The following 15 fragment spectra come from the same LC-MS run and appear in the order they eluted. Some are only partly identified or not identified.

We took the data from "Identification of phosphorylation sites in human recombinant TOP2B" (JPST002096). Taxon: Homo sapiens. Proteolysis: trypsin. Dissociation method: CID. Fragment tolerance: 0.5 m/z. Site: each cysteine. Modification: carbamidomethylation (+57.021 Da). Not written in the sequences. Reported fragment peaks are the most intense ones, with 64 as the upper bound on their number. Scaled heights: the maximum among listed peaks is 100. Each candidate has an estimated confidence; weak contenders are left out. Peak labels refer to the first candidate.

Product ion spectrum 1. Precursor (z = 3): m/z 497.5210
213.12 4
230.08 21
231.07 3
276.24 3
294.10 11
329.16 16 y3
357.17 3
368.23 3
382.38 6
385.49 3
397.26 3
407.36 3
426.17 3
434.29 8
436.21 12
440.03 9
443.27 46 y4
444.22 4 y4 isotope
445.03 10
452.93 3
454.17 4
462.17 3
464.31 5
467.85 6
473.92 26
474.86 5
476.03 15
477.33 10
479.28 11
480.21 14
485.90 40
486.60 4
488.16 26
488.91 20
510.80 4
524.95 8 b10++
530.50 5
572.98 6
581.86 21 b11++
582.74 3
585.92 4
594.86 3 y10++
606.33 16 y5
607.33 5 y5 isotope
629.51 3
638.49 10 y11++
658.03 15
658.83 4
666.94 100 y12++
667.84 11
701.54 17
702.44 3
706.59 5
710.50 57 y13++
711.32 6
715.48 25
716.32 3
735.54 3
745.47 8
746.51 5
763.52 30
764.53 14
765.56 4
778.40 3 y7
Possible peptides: {"ASGSENEGDYNPGR with a calcium ion in place of two protons (+37.947 Da); the site is not settled": "strong"}
From protein: DNA topoisomerase 2-beta (TOP2B, Q02880)
Measured neutral mass: 1489.541 Da

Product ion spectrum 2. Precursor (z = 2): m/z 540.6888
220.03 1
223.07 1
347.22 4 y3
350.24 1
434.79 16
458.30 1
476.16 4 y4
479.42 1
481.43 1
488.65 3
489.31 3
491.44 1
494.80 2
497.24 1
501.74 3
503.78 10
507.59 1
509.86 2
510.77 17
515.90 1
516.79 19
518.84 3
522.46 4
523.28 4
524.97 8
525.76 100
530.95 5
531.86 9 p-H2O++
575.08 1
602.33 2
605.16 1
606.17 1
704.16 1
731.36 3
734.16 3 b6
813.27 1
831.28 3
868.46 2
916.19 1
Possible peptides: {"SYDDAESLK plus an iron(III) ion in place of three protons (+52.911 Da), site not determined": "weak"}
Measured neutral mass: 1079.363 Da

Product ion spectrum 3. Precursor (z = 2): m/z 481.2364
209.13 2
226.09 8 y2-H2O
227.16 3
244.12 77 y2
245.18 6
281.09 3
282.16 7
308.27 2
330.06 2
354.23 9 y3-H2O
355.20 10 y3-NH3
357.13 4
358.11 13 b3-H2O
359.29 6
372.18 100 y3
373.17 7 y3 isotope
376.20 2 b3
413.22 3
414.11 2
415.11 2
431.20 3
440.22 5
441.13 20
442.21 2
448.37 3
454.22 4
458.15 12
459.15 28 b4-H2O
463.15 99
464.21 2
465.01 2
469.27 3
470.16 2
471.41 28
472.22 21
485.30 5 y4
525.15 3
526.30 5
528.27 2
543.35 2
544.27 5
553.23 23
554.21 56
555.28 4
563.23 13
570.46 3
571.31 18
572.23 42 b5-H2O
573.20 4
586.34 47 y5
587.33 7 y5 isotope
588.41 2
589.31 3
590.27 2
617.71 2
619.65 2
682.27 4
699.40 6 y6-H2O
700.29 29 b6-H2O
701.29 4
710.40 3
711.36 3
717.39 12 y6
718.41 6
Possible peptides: {"EN[+0.9840]MTLQPK": "very strong"}
Share of listed intensity explained: 49%
Measured neutral mass: 960.458 Da
Residues the ladder does not order: E1-N2, P7-K8

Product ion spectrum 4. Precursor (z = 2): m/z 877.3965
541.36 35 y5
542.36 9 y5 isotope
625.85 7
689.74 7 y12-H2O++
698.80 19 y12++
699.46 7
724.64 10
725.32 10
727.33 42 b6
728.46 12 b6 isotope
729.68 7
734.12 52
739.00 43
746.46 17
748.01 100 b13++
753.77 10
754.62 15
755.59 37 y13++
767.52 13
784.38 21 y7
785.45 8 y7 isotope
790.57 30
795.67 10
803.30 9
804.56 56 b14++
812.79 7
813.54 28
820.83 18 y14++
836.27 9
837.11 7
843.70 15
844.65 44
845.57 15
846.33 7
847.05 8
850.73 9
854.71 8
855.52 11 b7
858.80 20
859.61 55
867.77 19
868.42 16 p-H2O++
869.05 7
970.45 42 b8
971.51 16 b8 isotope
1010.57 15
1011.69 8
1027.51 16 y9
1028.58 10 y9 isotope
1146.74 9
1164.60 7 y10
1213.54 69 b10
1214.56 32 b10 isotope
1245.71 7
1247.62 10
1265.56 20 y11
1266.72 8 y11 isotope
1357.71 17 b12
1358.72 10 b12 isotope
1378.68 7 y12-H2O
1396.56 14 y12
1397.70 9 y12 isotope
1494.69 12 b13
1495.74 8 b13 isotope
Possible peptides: {"IMIMTDQDQDGSHIK with a sodium ion in place of a proton (+21.982 Da); the site is not settled": "strong"}
Measured neutral mass: 1752.778 Da

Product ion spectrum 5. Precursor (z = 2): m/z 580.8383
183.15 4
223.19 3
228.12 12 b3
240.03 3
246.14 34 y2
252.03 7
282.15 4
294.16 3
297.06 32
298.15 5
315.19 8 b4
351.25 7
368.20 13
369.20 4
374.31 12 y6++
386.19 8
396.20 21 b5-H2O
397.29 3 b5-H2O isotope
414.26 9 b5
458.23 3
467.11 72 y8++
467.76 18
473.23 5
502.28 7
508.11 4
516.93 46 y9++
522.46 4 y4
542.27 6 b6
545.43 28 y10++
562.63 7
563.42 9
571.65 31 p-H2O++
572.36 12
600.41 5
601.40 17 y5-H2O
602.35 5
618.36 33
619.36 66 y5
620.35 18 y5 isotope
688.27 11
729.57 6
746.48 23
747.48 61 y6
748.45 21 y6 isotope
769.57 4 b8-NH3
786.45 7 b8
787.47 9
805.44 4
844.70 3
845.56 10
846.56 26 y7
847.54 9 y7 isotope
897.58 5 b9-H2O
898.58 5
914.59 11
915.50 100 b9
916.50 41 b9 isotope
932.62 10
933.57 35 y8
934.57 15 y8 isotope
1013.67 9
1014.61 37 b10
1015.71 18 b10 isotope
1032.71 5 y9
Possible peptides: {"AGVSVKPFQ[+0.9840]VK": "strong"}
Share of listed intensity explained: 72%
From protein: DNA topoisomerase 2-beta (TOP2B, Q02880)
Measured neutral mass: 1159.662 Da
Residues the ladder does not order: none

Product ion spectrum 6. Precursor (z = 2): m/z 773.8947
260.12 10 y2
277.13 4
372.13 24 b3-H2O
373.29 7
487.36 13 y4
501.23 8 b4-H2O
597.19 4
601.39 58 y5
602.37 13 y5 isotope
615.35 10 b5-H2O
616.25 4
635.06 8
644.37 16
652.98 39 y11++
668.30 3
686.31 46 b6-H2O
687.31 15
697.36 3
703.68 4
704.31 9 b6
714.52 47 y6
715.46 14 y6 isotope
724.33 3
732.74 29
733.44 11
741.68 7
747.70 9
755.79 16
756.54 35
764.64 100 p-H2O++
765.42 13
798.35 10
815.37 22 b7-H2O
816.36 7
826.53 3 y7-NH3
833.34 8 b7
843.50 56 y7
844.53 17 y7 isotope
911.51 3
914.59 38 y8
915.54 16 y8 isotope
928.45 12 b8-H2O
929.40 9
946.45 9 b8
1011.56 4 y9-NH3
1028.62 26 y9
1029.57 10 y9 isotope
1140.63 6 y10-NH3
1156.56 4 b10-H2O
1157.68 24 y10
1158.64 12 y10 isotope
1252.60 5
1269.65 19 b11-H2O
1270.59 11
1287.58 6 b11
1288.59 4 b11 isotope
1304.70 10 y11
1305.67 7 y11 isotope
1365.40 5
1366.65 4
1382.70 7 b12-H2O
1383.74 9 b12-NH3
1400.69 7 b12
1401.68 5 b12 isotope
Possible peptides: {"Q[+0.9840]IM[+15.9949]ENAEINNIIK": "weak", "QIM[+15.9949]EN[+0.9840]AEINNIIK": "very weak"}
Too few site-determining ions to place the modification firmly.
Measured neutral mass: 1545.775 Da

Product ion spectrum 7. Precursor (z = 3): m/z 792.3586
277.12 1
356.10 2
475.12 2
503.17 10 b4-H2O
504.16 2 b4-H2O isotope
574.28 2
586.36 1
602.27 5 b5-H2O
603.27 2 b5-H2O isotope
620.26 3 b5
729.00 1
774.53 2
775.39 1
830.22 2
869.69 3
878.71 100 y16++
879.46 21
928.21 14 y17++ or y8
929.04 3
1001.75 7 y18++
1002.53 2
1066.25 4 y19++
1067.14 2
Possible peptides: {"EDEFVPSDGLDKDEYTFSPGK": "strong"}
Share of listed intensity explained: 76%
From protein: DNA topoisomerase 2-beta (TOP2B, Q02880)
Measured neutral mass: 2374.054 Da
Residues the ladder does not order: E1-D2, F4-V5, P6-K21

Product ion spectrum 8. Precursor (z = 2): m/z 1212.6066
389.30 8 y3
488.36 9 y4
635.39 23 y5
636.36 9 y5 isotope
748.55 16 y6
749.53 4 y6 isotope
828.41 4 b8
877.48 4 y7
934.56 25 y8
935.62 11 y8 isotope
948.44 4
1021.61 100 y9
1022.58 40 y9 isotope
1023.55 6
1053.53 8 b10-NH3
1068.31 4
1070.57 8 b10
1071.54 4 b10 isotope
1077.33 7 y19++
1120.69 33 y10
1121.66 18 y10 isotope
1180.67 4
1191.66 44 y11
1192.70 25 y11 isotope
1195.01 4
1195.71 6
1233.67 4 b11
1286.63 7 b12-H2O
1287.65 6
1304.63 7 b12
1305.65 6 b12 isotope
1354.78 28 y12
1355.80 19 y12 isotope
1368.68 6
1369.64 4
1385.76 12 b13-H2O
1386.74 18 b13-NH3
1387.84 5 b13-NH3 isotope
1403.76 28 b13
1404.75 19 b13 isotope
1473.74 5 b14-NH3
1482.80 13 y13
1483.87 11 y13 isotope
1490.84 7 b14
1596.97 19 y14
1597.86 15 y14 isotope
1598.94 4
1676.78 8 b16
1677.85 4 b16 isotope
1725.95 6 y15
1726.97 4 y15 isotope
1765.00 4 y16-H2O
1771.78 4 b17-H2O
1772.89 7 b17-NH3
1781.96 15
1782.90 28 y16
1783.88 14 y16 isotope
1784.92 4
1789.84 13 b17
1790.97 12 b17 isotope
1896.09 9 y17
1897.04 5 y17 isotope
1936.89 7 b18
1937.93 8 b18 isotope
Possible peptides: {"GTIQELGQ[+0.9840]NQYAVSGEIFVVDR": "moderate", "GTIQELGQNQ[+0.9840]YAVSGEIFVVDR": "very weak", "GTIQELGQN[+0.9840]QYAVSGEIFVVDR": "very weak"}
Too few site-determining ions to place the modification firmly.
From protein: DNA topoisomerase 2-beta (TOP2B, Q02880)
Measured neutral mass: 2423.199 Da

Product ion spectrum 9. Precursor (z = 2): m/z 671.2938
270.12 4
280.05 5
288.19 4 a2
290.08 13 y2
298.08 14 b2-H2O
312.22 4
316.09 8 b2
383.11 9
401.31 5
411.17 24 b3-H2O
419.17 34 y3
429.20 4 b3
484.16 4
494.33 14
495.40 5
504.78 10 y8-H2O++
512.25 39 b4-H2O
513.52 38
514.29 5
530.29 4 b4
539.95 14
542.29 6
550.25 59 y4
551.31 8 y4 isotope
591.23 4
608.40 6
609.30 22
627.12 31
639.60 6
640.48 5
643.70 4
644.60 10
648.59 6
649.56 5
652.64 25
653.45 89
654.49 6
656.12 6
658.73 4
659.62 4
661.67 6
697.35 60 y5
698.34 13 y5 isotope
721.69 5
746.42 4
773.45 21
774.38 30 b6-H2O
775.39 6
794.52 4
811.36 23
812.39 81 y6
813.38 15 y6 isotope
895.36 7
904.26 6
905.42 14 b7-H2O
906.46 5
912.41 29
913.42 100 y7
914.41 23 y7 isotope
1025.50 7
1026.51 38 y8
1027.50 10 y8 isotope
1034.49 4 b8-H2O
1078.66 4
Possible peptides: {"EWLTN[+0.9840]FMEDR": "very strong"}
Share of listed intensity explained: 56%
Measured neutral mass: 1340.573 Da
Residues the ladder does not order: E1-W2, D9-R10

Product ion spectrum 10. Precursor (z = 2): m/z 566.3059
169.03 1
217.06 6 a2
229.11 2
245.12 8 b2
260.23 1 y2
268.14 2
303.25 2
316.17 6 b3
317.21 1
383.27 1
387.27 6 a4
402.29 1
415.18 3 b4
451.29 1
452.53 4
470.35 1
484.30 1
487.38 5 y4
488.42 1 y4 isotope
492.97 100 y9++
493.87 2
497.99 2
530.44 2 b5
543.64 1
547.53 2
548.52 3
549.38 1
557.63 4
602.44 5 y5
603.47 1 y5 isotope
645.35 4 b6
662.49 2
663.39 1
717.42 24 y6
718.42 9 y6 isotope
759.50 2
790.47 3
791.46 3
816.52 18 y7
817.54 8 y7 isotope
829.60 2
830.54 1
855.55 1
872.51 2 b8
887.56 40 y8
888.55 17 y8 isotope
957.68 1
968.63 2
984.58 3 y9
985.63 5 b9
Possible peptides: {"FPAVDDNLLK": "very strong"}
Share of listed intensity explained: 84%
From protein: DNA topoisomerase 2-beta (TOP2B, Q02880)
Measured neutral mass: 1130.597 Da
Residues the ladder does not order: N7-L8

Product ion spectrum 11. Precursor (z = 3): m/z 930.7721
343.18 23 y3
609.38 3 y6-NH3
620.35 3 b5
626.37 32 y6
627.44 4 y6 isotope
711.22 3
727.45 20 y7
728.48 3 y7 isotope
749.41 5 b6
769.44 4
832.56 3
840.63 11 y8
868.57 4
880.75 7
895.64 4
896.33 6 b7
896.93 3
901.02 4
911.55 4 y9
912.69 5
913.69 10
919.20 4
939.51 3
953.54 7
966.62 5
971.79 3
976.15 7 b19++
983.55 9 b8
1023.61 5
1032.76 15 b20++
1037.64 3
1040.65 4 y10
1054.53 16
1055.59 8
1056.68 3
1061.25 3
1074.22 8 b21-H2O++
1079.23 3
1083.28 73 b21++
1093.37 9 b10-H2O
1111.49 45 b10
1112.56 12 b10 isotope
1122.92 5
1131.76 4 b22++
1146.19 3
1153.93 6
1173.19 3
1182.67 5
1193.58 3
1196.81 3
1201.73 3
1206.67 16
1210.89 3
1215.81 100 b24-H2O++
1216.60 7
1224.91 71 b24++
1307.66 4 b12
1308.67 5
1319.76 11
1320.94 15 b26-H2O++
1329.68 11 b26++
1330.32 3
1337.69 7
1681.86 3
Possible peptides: {"VEFDEEFSGAPVEGAGEEALTPSVPIN": "strong"}
Share of listed intensity explained: 72%
From protein: DNA topoisomerase 2-beta (TOP2B, Q02880)
Measured neutral mass: 2789.294 Da
Residues the ladder does not order: V1-E5, G9-A10, P11-V12, E13-E17, S23-V24, P25-I26

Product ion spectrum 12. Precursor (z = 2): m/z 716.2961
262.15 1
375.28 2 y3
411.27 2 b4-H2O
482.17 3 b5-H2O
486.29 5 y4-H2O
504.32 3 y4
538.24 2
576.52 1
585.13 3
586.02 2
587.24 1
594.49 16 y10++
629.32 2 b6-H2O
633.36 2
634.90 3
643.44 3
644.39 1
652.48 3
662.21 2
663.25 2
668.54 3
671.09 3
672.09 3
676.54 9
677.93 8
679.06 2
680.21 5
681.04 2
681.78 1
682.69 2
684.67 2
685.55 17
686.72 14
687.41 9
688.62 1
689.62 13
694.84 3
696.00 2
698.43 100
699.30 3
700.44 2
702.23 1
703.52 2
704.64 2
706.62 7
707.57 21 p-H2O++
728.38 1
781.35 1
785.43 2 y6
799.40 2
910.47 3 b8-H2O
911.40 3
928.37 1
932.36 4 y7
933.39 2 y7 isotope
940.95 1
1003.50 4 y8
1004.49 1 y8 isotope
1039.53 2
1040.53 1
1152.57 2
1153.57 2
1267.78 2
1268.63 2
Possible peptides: {"EDLAAFVEELDK plus an iron(III) ion in place of three protons (+52.911 Da), site not determined": "strong"}
From protein: DNA topoisomerase 2-beta (TOP2B, Q02880)
Measured neutral mass: 1430.578 Da

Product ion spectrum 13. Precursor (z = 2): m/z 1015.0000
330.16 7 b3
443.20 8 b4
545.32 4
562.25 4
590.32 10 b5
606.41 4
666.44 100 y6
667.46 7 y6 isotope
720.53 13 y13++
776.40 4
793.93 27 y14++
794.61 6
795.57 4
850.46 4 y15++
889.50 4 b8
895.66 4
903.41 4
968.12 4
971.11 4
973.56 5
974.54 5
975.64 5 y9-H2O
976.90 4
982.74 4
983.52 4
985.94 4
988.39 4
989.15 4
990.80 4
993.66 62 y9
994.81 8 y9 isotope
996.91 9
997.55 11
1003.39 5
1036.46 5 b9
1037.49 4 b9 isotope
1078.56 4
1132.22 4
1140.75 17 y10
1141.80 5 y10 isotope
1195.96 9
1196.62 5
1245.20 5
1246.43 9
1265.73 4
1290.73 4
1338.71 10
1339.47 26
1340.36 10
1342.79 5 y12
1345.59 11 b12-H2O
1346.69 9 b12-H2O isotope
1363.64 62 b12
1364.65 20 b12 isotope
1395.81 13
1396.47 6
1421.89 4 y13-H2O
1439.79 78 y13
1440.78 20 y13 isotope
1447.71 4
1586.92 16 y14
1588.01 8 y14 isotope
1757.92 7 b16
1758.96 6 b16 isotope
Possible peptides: {"DVDIFPSDFPTEPPSLPR": "very strong"}
Share of listed intensity explained: 71%
From protein: DNA topoisomerase 2-beta (TOP2B, Q02880)
Measured neutral mass: 2027.985 Da
Residues the ladder does not order: D1-D3, S7-D8, P10-E12, P13-L16, P17-R18

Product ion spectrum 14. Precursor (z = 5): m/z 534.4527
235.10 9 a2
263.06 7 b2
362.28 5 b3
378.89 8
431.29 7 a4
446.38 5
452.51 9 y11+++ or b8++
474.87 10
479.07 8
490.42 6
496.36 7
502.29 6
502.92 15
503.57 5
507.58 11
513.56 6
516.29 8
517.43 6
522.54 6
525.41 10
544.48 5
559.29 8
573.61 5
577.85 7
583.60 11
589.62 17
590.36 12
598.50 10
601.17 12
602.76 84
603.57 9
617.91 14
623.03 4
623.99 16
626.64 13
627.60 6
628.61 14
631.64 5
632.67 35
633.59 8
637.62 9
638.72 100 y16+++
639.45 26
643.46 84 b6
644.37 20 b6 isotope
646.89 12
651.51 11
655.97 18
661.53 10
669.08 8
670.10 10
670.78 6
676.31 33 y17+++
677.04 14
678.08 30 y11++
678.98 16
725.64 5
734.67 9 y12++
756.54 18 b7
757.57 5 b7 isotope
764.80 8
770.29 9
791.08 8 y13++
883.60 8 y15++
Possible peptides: {"VYVPALIFGQLLTSSNYDDDEKK + an iron(III) ion in place of three protons (+52.911 Da) (site open)": "weak"}
Measured neutral mass: 2667.227 Da

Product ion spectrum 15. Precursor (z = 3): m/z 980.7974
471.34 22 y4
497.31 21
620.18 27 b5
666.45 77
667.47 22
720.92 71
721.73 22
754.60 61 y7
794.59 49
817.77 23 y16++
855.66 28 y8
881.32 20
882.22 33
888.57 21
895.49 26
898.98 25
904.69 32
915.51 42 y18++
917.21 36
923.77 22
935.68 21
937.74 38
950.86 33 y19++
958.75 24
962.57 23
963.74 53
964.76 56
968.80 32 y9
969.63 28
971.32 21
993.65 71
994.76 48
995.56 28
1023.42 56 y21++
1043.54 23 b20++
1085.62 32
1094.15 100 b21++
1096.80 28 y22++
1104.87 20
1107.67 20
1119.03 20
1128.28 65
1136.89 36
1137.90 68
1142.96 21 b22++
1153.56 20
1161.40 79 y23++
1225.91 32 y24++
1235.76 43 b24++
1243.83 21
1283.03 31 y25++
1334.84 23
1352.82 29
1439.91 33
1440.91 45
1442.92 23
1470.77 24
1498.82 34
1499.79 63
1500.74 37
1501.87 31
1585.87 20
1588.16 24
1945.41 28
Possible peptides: {"VEFDEEFSGAPVEGAGEEALTPSVPINK, carrying a sodium ion in place of a proton (+21.982 Da) at an undetermined site": "weak"}
Measured neutral mass: 2939.370 Da